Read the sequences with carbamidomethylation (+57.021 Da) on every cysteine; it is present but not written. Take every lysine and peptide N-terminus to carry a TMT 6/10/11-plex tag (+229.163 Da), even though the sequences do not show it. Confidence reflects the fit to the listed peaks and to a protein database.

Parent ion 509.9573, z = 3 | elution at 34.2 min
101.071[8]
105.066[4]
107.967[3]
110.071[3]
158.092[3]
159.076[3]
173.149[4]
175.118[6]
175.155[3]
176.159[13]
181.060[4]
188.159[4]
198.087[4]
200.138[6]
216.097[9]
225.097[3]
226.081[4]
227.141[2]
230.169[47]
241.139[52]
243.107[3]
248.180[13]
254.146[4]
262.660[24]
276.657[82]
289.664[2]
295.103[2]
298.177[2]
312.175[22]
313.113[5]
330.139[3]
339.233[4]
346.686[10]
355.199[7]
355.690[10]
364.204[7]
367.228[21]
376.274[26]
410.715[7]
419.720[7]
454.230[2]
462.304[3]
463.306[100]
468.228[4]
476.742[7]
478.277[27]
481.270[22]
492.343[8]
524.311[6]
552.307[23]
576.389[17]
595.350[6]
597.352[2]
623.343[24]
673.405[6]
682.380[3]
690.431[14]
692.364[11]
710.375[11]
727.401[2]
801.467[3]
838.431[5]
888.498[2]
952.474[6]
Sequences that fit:
1) HNAASQNISK (confident)
Mods: only the fixed ones
Elemental formula: C59[13C]8H112N18[15N]2O20
Bond coverage: 9 of 9
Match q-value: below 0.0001
Taxon: Mus musculus
Observed mass: 1526.850 Da
Peak assignments:
- y1, 376.274
- y2, 463.306
- y3, 576.389
- y4, 690.431
- b1, 367.228
- b2, 481.270
- b2^2, 241.139
- b3, 552.307
- b3^2, 276.657
- b4, 623.343
- b4^2, 312.175
- b5, 710.375
- b5^2, 355.690
- b6, 838.431
- b6^2, 419.720
- b7, 952.474
- b7^2, 476.742
- y4-NH3, 673.405
- y5-NH3, 801.467
- y6-NH3, 888.498
- b5-H2O, 692.364
- b5-H2O^2, 346.686
- b6-H2O^2, 410.715
- b7-NH3^2, 468.228
- a1, 339.233
- a4, 595.350
- a5, 682.380
- internal AS, 159.076
- internal SQ-H2O, 198.087
- internal SQ, 216.097
- internal QN, 243.107
- internal SQN, 330.139
- Imm-Q, 101.071
- Imm-H, 110.071
- intact tag, 230.169

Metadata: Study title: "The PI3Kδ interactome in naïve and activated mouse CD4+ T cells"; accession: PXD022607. Sample species: Mus musculus. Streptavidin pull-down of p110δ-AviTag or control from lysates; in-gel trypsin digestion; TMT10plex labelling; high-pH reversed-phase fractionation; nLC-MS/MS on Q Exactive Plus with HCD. The peptides result from digestion with trypsin. Tandem mass spectra were obtained on Q Exactive Plus by means of HCD fragmentation.